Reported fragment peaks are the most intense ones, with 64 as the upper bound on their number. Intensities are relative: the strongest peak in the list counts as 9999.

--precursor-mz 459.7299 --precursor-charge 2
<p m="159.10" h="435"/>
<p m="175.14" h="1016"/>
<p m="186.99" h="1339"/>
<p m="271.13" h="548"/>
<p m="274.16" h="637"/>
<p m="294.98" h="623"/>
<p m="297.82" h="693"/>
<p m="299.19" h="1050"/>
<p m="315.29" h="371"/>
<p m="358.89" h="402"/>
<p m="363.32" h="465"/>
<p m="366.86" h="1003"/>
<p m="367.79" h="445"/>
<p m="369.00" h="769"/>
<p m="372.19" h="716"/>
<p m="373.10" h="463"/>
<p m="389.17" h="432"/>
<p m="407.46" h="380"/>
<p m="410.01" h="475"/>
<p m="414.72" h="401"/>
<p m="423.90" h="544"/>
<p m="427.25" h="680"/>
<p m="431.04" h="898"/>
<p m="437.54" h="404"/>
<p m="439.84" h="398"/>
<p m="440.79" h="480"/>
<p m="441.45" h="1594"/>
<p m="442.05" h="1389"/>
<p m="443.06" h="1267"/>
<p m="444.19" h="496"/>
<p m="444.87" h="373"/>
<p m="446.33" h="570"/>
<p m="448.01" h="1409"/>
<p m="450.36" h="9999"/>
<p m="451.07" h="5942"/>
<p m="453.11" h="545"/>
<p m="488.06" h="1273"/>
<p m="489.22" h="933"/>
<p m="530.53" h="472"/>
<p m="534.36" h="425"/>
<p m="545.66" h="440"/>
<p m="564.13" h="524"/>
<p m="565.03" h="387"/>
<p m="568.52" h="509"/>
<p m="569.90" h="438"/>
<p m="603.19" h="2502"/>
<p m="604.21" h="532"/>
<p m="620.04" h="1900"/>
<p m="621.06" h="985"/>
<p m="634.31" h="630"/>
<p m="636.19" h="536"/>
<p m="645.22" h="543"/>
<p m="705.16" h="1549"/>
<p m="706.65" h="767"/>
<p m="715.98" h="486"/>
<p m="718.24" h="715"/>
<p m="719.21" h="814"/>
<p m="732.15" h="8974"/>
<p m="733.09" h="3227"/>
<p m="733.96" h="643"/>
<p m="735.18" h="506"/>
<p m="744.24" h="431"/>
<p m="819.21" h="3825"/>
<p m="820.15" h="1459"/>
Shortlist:
1. VSEDDVVR	very strong, 99%
Mods: none
Precursor mass error: -0.2 ppm
Intensity explained: 50%
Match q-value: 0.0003
Source protein: mitochondrial processing peptidase (KP509_02G110100, A0A8T2VL33)
Taxon: Ceratopteris richardii
Fragment matches:
  450.36 prec-H2O++
  732.15 y6
  819.21 y7
  733.09 y6 iso1
  603.19 y5
  820.15 y7 iso1
  186.99 b2
  488.06 y4
  175.14 y1
  366.86 y6++
  431.04 b4
  274.16 y2
  645.22 b6
  604.21 y5 iso1
  159.10 a2
  744.24 b7

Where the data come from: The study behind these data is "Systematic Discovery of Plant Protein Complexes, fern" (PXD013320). The analysed material came from Ceratopteris richardii. Proteins were subjected to digestion with trypsin. Spectra were acquired on Orbitrap Fusion. MS2 resolution: low (0.5 m/z tolerance).